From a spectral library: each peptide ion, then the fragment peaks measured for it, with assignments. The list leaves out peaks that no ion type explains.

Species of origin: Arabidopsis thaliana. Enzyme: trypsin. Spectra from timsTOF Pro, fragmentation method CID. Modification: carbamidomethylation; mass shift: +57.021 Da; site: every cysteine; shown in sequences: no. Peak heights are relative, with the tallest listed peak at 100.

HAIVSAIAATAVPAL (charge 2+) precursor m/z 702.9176
300.196 (89) y3
382.236 (13) b8++
417.749 (16) b9++
468.282 (11) b10++
561.325 (18) b6-H2O
579.327 (23) b6
664.425 (7) a7
692.421 (59) b7
735.458 (8) a8
763.458 (50) b8
834.488 (16) b9
917.512 (11) b10-H2O
935.535 (12) b10
988.576 (100) b11-H2O
1006.580 (14) b11
1105.655 (30) b12
Estimated probability: 0.99

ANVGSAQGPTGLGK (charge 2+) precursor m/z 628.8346
285.155 (5) b3
325.155 (9) b4-NH3
374.245 (11) y4
384.192 (6) internal-QGPT
426.240 (5) internal-PTGLG
482.236 (7) b6-H2O
572.347 (29) y6
739.417 (19) y8-H2O
757.422 (11) y8
828.469 (25) y9
915.502 (27) y10
954.521 (11) y11-H2O
955.493 (5) y11-NH3
972.529 (100) y11
1054.562 (5) y12-NH3
1071.593 (15) y12
Estimated probability: 0.99